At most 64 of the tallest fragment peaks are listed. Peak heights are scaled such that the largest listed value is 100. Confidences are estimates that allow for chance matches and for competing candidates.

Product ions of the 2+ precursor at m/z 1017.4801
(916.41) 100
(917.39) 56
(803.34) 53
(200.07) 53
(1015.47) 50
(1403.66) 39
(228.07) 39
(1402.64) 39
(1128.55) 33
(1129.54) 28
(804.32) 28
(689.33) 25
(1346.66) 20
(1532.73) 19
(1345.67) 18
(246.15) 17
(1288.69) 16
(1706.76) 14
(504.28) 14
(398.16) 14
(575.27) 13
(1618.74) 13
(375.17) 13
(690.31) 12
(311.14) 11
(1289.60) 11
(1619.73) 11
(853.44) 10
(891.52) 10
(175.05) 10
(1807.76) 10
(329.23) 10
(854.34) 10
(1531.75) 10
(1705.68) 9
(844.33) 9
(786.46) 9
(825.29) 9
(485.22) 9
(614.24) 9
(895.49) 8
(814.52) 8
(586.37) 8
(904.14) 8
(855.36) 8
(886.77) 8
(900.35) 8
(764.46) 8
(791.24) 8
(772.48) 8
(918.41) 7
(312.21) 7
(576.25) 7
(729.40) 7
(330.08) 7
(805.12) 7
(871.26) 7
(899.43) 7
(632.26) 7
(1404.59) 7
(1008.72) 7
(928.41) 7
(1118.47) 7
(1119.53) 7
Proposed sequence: NITSSEGGC(cam)LVLNNAEEAR, probability 99%
Chemical formula: C81H136N26O33S
Calculated mass: 2032.9484 Da
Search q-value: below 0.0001
Neutral mass: 2032.946 Da
Order taken from the database: N1-I2
Annotated peaks:
916.41,y8
917.39,y8 iso1
803.34,y7
200.07,a2
1015.47,y9
1403.66,y13 iso1
228.07,b2
1402.64,y13
1128.55,y10
1129.54,y10 iso1
804.32,y7 iso1
689.33,y6 or b7
1345.67,y12 or b13
246.15,y2
1288.69,y11
504.28,y4
398.16,b4-H2O
575.27,y5
1618.74,y15
375.17,y3
311.14,b3-H2O
1289.60,y11 iso1
1619.73,y15 iso1
853.44,y16 2+
175.05,y1
329.23,b3
1531.75,y14
1705.68,y16
844.33,y16-H2O 2+
485.22,b5-H2O
614.24,b6-H2O
904.14,y17 2+
729.40,b8-NH3
899.43,y8-NH3
632.26,b6
1118.47,b11

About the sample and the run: The digestion used trypsin. Spectra from Orbitrap Fusion, fragmentation method HCD. Fragment m/z values are accurate only to about 0.5.